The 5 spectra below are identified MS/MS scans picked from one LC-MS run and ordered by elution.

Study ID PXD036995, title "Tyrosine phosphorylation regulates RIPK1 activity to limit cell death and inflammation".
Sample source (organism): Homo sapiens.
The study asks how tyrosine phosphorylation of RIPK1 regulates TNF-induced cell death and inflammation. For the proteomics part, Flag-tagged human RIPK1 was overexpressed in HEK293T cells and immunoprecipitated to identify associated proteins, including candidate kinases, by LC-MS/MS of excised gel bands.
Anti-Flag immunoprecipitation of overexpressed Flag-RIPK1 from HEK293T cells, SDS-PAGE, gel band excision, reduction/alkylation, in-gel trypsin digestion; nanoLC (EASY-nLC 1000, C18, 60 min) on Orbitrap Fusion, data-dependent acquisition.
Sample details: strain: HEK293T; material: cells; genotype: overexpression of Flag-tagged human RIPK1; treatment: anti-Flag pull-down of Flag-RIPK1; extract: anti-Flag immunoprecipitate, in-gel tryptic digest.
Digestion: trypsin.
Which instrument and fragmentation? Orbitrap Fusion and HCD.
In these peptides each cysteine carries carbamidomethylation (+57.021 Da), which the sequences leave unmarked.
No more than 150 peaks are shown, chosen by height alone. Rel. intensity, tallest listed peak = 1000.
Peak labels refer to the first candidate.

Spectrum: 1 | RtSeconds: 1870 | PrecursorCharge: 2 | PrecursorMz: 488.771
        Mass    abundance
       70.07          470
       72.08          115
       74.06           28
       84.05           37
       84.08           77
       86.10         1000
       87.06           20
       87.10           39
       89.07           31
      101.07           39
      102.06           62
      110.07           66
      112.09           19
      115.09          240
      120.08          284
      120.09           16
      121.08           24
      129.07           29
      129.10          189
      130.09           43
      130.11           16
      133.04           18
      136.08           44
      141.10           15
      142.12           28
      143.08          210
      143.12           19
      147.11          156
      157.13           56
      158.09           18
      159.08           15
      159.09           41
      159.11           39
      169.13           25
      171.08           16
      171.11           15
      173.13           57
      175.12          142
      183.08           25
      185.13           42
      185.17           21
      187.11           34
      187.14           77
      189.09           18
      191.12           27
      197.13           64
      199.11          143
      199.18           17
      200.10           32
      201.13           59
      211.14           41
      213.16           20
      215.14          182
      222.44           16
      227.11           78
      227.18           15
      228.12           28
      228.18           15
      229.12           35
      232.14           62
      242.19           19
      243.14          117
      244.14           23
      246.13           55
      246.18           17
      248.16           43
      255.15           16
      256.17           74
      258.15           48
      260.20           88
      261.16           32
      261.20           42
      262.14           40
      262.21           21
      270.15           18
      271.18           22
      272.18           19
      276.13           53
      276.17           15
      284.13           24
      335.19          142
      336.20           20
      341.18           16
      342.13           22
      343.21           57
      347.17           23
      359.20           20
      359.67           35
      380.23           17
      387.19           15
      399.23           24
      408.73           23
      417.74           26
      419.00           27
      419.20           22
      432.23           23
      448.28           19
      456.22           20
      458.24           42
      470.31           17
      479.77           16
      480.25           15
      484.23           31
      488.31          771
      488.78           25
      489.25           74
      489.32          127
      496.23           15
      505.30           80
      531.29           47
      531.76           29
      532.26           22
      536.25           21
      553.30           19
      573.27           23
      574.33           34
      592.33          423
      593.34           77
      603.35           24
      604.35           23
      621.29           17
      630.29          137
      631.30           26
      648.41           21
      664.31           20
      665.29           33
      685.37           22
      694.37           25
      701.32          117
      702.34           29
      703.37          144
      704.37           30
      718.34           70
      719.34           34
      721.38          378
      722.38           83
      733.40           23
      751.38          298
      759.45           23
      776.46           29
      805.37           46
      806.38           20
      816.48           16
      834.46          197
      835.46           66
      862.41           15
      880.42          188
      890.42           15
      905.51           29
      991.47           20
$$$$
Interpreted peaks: 147.11 [y1 +K] | 248.16 [y2 +T] | 335.19 [y3 +S] | 448.28 [y4 +I] | 505.30 [y5 +G] | 592.33 [y6 +S] | 721.38 [y7 +E] | 834.46 [y8 +L] | 143.08 [b2 +AA] | 256.17 [b3 +L] | 129.10 [y1-H2O] | 130.09 [y1-NH3] | 574.33 [y6-H2O] | 703.37 [y7-H2O] | 408.73 [y8-H2O++] | 115.09 [a2] | 479.77 [parent-H2O++] | 359.20 [int. GIST] | 387.19 [int. LESG] | 74.06 [immonium T] | 84.05 [immonium E-H2O] | 84.08 [immonium K-NH3] | 86.10 [immonium L/I] | 102.06 [immonium E] | 87.10 [immonium L/I 13C] | 130.11 [y1-H2O 13C] | 336.20 [y3 13C] | 593.34 [y6 13C] | 704.37 [y7-H2O 13C] | 722.38 [y7 13C] | 835.46 [y8 13C]
Suggested sequence: AALESGISTK, 99%
Explained intensity: 39% | Stretches of unproven order: none

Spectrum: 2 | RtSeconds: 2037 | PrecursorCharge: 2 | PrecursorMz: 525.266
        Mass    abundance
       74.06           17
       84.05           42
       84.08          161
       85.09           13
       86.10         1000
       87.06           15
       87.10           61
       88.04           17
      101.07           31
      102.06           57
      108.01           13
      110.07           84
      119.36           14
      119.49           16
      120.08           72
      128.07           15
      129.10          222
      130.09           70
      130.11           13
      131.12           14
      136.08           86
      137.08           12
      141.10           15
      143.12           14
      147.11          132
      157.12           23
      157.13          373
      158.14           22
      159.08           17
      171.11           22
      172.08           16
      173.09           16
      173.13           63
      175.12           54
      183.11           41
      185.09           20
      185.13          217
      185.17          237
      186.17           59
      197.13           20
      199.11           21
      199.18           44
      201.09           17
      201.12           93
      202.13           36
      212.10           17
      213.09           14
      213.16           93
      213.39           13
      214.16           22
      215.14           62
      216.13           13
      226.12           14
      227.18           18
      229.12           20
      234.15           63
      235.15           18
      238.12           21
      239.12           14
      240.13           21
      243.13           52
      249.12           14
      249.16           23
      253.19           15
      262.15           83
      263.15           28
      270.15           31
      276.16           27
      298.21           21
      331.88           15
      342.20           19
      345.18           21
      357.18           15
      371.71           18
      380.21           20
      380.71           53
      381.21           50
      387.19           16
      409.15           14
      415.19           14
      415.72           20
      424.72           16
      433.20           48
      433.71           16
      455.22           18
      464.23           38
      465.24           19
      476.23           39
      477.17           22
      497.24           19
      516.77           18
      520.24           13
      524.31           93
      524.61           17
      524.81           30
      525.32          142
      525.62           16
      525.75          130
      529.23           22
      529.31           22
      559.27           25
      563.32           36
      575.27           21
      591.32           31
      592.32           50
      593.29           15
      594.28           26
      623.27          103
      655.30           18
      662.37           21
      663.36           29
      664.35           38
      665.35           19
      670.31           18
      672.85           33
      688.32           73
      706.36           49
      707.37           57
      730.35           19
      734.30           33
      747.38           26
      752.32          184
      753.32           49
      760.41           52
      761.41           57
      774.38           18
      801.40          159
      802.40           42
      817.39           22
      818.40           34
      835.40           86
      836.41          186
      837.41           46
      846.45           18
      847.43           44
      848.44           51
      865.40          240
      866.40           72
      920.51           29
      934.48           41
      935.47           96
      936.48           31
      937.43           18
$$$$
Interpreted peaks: 147.11 [y1 +K] | 276.16 [y2 +E] | 476.23 [y4 +AE] | 623.27 [y5 +M(+15.99)] | 752.32 [y6 +E] | 865.40 [y7 +L] | 433.20 [y7++] | 185.13 [b2 +AL] | 298.21 [b3 +L] | 774.38 [b7] | 129.10 [y1-H2O] | 130.09 [y1-NH3] | 387.19 [y3-H2O] | 559.27 [y5-CH4SO] | 688.32 [y6-CH4SO] | 734.30 [y6-H2O] | 801.40 [y7-CH4SO] | 157.13 [a2] | 477.17 [int. EM(+15.99)AE] | 84.05 [immonium E-H2O] | 84.08 [immonium K-NH3] | 86.10 [immonium L/I] | 102.06 [immonium E] | 85.09 [immonium K-NH3 13C] | 87.10 [immonium L/I 13C] | 130.11 [y1-H2O 13C] | 158.14 [a2 13C] | 433.71 [y7++ 13C] | 753.32 [y6 13C] | 802.40 [y7-CH4SO 13C] | 866.40 [y7 13C]
Suggested sequence: ALLEM(+15.99)AEEK, 99%
Explained intensity: 47% | Stretches of unproven order: A1-L2, A6-E7

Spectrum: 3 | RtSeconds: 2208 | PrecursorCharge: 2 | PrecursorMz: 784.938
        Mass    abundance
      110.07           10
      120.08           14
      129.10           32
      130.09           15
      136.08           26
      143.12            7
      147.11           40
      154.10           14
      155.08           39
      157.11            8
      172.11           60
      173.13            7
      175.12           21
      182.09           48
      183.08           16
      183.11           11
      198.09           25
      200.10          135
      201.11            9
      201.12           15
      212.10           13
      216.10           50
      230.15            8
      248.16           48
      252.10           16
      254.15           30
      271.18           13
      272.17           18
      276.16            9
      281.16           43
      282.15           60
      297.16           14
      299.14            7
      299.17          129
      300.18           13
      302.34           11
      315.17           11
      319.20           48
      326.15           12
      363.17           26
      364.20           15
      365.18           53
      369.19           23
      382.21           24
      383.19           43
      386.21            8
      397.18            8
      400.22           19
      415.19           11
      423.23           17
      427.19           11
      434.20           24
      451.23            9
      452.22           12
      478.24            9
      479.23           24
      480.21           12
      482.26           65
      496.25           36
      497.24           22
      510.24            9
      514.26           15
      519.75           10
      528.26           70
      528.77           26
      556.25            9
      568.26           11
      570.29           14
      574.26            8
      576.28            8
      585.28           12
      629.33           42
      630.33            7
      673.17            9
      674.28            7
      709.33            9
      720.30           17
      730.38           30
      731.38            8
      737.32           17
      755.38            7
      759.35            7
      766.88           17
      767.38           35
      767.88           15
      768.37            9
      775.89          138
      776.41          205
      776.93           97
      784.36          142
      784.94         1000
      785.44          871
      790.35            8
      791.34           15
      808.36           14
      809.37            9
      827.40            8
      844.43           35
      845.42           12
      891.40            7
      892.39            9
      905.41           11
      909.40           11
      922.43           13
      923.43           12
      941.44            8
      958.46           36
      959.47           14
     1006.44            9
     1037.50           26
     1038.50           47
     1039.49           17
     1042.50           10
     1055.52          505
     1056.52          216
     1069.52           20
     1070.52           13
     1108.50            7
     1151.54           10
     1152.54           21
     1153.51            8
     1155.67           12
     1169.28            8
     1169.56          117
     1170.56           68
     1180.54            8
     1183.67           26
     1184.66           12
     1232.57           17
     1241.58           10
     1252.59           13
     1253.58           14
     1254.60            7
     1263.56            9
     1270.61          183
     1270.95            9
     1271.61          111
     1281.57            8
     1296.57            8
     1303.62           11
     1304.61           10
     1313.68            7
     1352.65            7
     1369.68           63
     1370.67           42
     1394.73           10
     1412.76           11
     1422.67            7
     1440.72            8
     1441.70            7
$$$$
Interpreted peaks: 175.12 [y1 +R] | 272.17 [y2 +P] | 386.21 [y3 +N] | 730.38 [y6 +CAI] | 958.46 [y8 +DL] | 1313.68 [y11 +LIE] | 1412.76 [y12 +V] | 1183.67 [b10] | 1394.73 [b12 +NP] | 157.11 [y1-H2O] | 369.19 [y3-NH3] | 482.26 [y4-NH3] | 941.44 [y8-NH3] | 1069.52 [y9-H2O] | 776.41 [parent-NH3++] | 731.38 [y6 13C] | 959.47 [y8 13C] | 1070.52 [y9-H2O 13C]
Suggested sequence: RVLIEDLCAINPR, 90%
Explained intensity: 8% | Stretches of unproven order: L3-E5, D6-L7, C8-I10

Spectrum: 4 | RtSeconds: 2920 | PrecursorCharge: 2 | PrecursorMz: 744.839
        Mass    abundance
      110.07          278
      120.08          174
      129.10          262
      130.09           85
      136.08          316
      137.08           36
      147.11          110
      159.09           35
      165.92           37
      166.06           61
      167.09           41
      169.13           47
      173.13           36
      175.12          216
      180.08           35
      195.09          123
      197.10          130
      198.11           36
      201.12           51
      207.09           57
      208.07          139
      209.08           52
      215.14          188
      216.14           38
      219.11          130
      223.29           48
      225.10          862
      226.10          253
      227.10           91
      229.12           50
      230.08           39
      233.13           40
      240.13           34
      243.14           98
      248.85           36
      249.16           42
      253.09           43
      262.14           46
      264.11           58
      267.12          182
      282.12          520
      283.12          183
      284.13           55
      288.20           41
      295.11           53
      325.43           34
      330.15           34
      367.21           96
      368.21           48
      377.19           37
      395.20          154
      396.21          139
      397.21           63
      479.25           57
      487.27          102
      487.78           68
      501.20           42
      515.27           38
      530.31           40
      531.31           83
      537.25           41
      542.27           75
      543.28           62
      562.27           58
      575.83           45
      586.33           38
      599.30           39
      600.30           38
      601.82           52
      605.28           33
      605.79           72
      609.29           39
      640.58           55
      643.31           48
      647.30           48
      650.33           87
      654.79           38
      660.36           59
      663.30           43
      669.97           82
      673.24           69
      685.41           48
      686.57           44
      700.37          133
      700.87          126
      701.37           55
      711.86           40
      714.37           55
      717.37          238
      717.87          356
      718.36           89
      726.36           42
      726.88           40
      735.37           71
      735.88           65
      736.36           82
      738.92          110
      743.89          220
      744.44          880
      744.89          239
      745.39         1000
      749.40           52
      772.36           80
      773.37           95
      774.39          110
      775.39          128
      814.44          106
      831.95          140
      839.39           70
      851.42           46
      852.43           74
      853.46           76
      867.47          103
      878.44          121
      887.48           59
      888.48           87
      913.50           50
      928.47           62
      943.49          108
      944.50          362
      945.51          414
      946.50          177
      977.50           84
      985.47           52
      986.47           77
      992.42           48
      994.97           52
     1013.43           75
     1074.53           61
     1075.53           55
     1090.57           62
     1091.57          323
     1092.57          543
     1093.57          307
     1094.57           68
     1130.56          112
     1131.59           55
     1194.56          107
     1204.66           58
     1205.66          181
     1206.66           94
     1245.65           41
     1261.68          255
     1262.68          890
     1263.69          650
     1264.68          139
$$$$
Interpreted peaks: 175.12 [y1 +R] | 537.25 [y4 +QSM(+15.99)] | 650.33 [y5 +L] | 749.40 [y6 +V] | 878.44 [y7 +E] | 977.50 [y8 +V] | 1194.56 [y10 +GC] | 663.30 [y11++ +M] | 295.11 [b2 +YM] | 586.33 [y5-CH4SO] | 814.44 [y7-CH4SO] | 913.50 [y8-CH4SO] | 1130.56 [y10-CH4SO] | 654.79 [y11-NH3++] | 267.12 [a2] | 136.08 [immonium Y] | 137.08 [immonium Y 13C]
Suggested sequence: YMGCVEVLQSM(+15.99)R, 90%
Explained intensity: 9% | Stretches of unproven order: G3-C4, Q9-M11

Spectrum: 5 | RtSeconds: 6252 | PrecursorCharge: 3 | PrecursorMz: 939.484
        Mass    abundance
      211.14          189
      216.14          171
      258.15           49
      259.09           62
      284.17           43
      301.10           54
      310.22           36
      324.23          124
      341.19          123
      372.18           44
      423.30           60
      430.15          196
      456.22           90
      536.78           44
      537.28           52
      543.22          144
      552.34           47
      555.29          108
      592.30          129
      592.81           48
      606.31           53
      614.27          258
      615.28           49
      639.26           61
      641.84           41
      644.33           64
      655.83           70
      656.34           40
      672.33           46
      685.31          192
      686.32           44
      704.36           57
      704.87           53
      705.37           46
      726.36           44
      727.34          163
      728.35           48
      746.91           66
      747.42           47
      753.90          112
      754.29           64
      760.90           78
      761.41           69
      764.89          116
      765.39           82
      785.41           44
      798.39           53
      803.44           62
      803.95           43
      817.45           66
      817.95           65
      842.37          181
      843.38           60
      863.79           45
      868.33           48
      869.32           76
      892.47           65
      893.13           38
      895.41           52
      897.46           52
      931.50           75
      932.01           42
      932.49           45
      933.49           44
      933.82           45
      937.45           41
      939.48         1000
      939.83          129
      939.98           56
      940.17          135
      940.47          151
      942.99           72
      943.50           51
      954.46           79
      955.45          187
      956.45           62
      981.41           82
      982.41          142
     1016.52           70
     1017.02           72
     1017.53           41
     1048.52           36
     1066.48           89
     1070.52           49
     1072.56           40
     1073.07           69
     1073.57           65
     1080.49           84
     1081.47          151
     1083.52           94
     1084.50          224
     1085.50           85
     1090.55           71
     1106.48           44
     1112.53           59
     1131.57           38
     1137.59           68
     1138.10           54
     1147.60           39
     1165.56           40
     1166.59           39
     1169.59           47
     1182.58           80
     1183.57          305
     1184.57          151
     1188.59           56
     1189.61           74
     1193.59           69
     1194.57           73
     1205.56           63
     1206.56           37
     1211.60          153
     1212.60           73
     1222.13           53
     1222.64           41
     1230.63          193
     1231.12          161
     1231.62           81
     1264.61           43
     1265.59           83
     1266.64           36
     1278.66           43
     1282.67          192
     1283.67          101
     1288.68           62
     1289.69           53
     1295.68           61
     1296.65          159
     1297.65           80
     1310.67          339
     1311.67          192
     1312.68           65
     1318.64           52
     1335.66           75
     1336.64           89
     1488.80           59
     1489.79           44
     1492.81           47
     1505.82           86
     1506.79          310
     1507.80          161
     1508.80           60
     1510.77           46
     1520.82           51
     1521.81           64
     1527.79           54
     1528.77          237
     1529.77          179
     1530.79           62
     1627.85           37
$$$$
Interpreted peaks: 456.22 [y7++] | 704.36 [y12++] | 1506.79 [y13 +V] | 753.90 [y13++] | 1016.52 [y18++] | 1073.07 [y19++ +L] | 672.33 [b7] | 785.41 [b8 +L] | 1310.67 [b13] | 655.83 [b13++] | 1510.77 [b15 +VT] | 1335.66 [b25++] | 258.15 [y2-H2O] | 803.44 [b16-H2O++] | 1282.67 [a13] | 939.48 [parent+++] | 656.34 [b13++ 13C] | 704.87 [y12++ 13C] | 705.37 [y12++ 13C2] | 803.95 [b16-H2O++ 13C] | 939.83 [parent+++ 13C] | 1017.02 [y18++ 13C] | 1017.53 [y18++ 13C2] | 1073.57 [y19++ 13C] | 1283.67 [a13 13C] | 1311.67 [b13 13C] | 1312.68 [b13 13C2] | 1507.80 [y13 13C] | 1508.80 [y13 13C2]
Suggested sequence: GSPIPYGLGHHPPVTIGQPQNQHQEK, 85% or anything else, 15%
Explained intensity: 27% | Stretches of unproven order: G1-G7, G9-P13, I16-P19, Q20-E25